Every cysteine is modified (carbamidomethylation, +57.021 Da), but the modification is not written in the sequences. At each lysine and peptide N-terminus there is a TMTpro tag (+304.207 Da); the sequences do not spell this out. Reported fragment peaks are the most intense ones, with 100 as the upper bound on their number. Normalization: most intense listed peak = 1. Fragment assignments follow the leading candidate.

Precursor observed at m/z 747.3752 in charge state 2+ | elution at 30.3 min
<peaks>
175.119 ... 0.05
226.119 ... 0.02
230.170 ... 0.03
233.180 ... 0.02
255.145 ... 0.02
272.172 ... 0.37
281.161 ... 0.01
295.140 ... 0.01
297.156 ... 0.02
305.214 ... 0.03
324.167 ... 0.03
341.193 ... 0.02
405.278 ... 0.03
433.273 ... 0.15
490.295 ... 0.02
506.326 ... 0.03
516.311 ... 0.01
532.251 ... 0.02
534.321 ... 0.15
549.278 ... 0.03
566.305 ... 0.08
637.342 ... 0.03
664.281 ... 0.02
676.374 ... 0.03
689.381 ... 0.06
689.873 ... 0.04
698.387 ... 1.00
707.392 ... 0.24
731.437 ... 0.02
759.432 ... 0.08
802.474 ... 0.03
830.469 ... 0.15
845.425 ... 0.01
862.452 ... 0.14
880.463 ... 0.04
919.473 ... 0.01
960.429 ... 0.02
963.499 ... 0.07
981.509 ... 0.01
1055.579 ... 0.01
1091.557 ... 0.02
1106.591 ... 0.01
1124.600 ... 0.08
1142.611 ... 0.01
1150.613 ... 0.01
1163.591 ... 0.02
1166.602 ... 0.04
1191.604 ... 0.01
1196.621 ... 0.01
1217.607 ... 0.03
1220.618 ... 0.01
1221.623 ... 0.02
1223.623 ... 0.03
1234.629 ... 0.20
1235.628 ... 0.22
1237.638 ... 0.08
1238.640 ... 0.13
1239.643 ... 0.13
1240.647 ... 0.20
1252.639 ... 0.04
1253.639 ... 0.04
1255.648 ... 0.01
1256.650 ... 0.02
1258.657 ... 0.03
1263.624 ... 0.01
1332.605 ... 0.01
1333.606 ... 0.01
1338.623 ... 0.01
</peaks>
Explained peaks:
m/z 175.119: y(1)
m/z 272.172: y(2)
m/z 664.281: y(5)
m/z 960.429: y(8)
m/z 433.273: b(1)
m/z 534.321: b(2)
m/z 759.432: b(4)
m/z 830.469: b(5)
m/z 1055.579: b(7)
m/z 255.145: y(2)-NH3
m/z 341.193: y(3)-H3PO4
m/z 566.305: y(5)-H3PO4
m/z 637.342: y(6)-H3PO4
m/z 862.452: y(8)-H3PO4
m/z 963.499: y(9)-H3PO4
m/z 516.311: b(2)-H2O
m/z 1124.600: b(8)-H3PO4
m/z 405.278: a(1)
m/z 506.326: a(2)
m/z 731.437: a(4)
m/z 802.474: a(5)
m/z 698.387: precursor-H3PO4²⁺
m/z 226.119: internal PQ
m/z 297.156: internal PQA
m/z 305.214: whole tag
Plausible peptides:
#1 QTPQAPQS[+79.9663]PR 0.99
Modifications: phosphorylation on S8
Molecular formula: C54[13C]7H102N17[15N]2O22P
Calculated mass: 1492.7360 Da
Mass error: -0.1 ppm
Backbone bonds with an ion: 7 of 9
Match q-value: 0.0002
From protein: Nucleoprotein TPR (Tpr, F6ZDS4)
Protein positions: 2134-2143
Protein's organism: Mus musculus
Neutral mass: 1492.736 Da
Residues the ladder does not order: P3-Q4, P6-Q7

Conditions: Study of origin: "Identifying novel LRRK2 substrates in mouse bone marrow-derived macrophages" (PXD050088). Organism of origin: Mus musculus. Sample conditions: material: bone marrow-derived macrophages. enzyme=trypsin. MS instrument: Orbitrap Eclipse | fragmentation: HCD.